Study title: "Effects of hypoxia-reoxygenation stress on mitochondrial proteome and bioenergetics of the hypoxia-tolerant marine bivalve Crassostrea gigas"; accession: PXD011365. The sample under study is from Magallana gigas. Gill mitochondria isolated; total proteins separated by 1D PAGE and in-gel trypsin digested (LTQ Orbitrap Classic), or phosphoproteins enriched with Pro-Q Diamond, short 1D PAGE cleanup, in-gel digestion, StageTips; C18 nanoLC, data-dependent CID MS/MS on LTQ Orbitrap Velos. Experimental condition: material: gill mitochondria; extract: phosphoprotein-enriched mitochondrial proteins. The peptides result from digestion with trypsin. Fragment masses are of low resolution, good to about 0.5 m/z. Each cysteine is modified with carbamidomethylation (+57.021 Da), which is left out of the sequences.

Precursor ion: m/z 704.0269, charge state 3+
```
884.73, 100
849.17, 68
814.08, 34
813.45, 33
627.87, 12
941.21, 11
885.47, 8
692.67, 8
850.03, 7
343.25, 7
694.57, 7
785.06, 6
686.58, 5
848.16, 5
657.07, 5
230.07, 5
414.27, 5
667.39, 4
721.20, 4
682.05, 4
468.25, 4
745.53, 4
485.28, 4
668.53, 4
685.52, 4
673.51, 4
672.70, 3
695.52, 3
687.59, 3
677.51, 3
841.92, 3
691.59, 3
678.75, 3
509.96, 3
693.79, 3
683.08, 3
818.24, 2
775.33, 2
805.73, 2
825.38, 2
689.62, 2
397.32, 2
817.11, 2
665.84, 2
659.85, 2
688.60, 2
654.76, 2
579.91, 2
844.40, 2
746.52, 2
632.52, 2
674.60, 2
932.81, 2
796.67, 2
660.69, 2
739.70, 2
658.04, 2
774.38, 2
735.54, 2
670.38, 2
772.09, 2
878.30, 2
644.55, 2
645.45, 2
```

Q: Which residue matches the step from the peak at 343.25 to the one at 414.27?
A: The gap is 71.02, which matches alanine (A), residue mass 71.04.

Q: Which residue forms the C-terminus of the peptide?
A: It is arginine (R).

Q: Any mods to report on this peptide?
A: The answer is no.

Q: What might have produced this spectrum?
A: DNIAAGQQGLSVAFDLPTHR 99%

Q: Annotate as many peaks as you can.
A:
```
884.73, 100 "y17²⁺"
849.17, 68 "y16²⁺"
814.08, 34 "none"
813.45, 33 "y15²⁺"
627.87, 12 "y18³⁺"
941.21, 11 "y18²⁺"
885.47, 8 "y7"
692.67, 8 "none"
850.03, 7 "none"
343.25, 7 "b3"
694.57, 7 "none"
785.06, 6 "y14²⁺"
686.58, 5 "none"
848.16, 5 "none"
657.07, 5 "y12²⁺"
230.07, 5 "b2"
414.27, 5 "b4"
667.39, 4 "none"
721.20, 4 "none"
682.05, 4 "none"
468.25, 4 "b5-NH3"
745.53, 4 "none"
485.28, 4 "b5"
668.53, 4 "none"
685.52, 4 "none"
673.51, 4 "none"
672.70, 3 "none"
695.52, 3 "none"
687.59, 3 "none"
677.51, 3 "none"
841.92, 3 "none"
691.59, 3 "none"
678.75, 3 "none"
509.96, 3 "none"
693.79, 3 "none"
683.08, 3 "none"
818.24, 2 "none"
775.33, 2 "none"
805.73, 2 "none"
825.38, 2 "none"
689.62, 2 "none"
397.32, 2 "none"
817.11, 2 "none"
665.84, 2 "none"
659.85, 2 "none"
688.60, 2 "none"
654.76, 2 "none"
579.91, 2 "none"
844.40, 2 "none"
746.52, 2 "none"
632.52, 2 "none"
674.60, 2 "none"
932.81, 2 "none"
796.67, 2 "none"
660.69, 2 "none"
739.70, 2 "none"
658.04, 2 "none"
774.38, 2 "none"
735.54, 2 "none"
670.38, 2 "b7"
772.09, 2 "none"
878.30, 2 "none"
644.55, 2 "none"
645.45, 2 "none"
```

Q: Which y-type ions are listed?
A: y7, y12, y14, y15, y16, y17 and y18.

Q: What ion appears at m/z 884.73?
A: Identity of m/z 884.73: y17²⁺ - the last 17 residues (AAGQQGLSVAFDLPTHR), charge 2+.

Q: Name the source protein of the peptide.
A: methylmalonyl-CoA mutase (A0A8W8MDF6), residues 120 to 139; the same sequence is also encoded elsewhere (other genes: 2).

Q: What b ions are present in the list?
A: b2, b3, b4, b5 and b7.